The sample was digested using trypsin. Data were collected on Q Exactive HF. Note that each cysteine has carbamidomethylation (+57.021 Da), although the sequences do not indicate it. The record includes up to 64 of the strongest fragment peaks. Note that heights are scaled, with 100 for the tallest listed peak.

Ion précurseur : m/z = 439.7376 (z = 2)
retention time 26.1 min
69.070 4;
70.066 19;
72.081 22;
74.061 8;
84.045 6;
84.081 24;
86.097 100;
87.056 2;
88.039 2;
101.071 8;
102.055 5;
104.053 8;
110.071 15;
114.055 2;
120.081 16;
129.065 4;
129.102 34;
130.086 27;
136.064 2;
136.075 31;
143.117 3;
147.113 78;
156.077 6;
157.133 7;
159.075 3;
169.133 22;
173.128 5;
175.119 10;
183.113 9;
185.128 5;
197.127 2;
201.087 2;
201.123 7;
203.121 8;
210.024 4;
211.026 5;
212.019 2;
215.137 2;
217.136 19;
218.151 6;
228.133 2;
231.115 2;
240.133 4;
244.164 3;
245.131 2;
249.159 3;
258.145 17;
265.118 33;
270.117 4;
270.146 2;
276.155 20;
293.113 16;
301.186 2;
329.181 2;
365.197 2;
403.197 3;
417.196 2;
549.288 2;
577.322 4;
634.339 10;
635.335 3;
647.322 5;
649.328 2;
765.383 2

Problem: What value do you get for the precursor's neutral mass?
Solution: It is 877.461 Da, since (m/z − 1.00728) × 2 gives that value.

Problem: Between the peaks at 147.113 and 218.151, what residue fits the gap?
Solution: The spacing comes out at 71.038. That corresponds to alanine (A), residue mass 71.037.

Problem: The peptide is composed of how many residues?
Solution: It contains 8 residues.

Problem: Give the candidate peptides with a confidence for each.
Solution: IMSSLEAK
Confidence: 0.95

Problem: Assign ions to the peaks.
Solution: 86.10 imm. L/I, 147.11 y1, 129.10 y1-H2O, 130.09 y1-NH3, 84.08 imm. K-NH3, 217.14 a2, 634.34 y6, 104.05 imm. M, 201.12 y2-NH3, 84.05 imm. E-H2O, 218.15 y2, 102.06 imm. E, 245.13 b2, 329.18 y3-H2O, 765.38 y7, 417.20 internal SSLE

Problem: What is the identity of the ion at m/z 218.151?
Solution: m/z 218.151 is identified as y2, representing the last 2 residues (AK), charge 1+.

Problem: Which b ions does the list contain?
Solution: b2.

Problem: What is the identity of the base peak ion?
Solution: The signal at m/z 86.097 corresponds to imm. L/I, namely the immonium ion of leucine or isoleucine.

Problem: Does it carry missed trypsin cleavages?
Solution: There are none.